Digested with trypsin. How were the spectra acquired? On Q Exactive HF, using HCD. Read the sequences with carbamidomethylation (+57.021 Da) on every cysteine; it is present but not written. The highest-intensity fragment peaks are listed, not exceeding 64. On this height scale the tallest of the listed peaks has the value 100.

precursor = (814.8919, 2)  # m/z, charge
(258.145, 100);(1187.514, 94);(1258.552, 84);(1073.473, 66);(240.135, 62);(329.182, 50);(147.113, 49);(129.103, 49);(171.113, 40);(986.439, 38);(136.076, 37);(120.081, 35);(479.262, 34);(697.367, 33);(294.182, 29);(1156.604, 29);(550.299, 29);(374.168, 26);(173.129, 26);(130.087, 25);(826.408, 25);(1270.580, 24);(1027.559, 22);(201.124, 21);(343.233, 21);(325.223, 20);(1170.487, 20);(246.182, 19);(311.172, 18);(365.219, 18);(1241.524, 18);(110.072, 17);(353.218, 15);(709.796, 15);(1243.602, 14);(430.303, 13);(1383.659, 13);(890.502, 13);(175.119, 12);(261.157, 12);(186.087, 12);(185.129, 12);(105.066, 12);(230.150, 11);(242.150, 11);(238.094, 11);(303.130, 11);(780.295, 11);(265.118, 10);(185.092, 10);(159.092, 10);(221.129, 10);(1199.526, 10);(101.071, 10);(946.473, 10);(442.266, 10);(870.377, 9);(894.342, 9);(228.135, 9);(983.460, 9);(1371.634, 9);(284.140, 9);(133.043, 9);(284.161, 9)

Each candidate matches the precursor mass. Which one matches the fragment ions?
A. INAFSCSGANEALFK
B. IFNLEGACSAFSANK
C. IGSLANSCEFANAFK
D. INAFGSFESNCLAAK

IGSLANSCEFANAFK, listed as C.

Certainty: secure, 99%
Matched peaks: 147.113 [y1], 294.182 [y2], 365.219 [y3], 479.262 [y4], 550.299 [y5], 697.367 [y6], 826.408 [y7], 986.439 [y8], 1073.473 [y9], 1187.514 [y10], 1258.552 [y11], 1371.634 [y12], 171.113 [b2], 258.145 [b3], 442.266 [b5], 129.103 [y1-H2O], 130.087 [y1-NH3], 1170.487 [y10-NH3], 1241.524 [y11-NH3], 240.135 [b3-H2O], 353.218 [b4-H2O], 230.150 [a3], 173.129 [internal-SL-CO], 185.129 [internal-LA], 186.087 [internal-AN], 201.124 [internal-SL], 329.182 [internal-GSLA], 120.081 [imm(F)], 133.043 [imm(C(cam))]